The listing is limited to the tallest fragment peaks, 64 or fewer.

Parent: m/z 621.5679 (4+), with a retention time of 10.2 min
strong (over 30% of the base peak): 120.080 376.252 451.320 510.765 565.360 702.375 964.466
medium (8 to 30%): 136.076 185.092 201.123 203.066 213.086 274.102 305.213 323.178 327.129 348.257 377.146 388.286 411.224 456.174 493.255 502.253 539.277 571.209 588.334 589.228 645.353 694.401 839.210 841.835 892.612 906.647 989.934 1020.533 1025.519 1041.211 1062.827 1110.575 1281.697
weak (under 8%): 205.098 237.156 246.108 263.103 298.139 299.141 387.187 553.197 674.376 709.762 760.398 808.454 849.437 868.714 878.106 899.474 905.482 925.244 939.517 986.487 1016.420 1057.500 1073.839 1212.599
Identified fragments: 451.320: y1; 565.360: y2; 694.401: y3; 808.454: y4; 1020.533: y6; 510.765: y6++; 760.398: y11++; 376.252: b1; 588.334: b3; 645.353: b4; 702.375: b5; 849.437: b6; 964.466: b7; 905.482: y5-H2O; 502.253: y6-NH3++; 348.257: a1; 674.376: a5; 185.092: int(PD-CO); 201.123: int(LS); 203.066: int(SD); 205.098: int(GF); 213.086: int(PD); 263.103: int(FD); 274.102: int(SDA); 327.129: int(PDN); 377.146: int(DGGF); 387.187: int(LSDA); 456.174: int(PDNE); 589.228: int(PDGGFD); 120.080: imm(F); 305.213: cleaved tag
Suggested sequence: [TMTpro]-APDGGFDLSDALPDNENK[TMTpro] [almost certain, 99%]
Modified residues: a TMTpro tag on the N-terminus and a TMTpro tag on K18; Intensity explained: 70%; Backbone bonds with an ion: 11 of 17; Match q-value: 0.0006; Protein: CD99 antigen (CD99, P14209); Location: 21-38; Taxon: Homo sapiens; Observed mass: 2482.242 Da; Order not fixed by the main ion series: P2-D3, L8-L12, P13-D14

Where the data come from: The sample is from Homo sapiens. Sample conditions: run type: fraction series; material: spinal cord tissue; extract: high-pH reversed-phase peptide fraction; fraction: 56. Peptides were generated by digestion with trypsin. Instrument: Orbitrap Astral (fragmentation by HCD).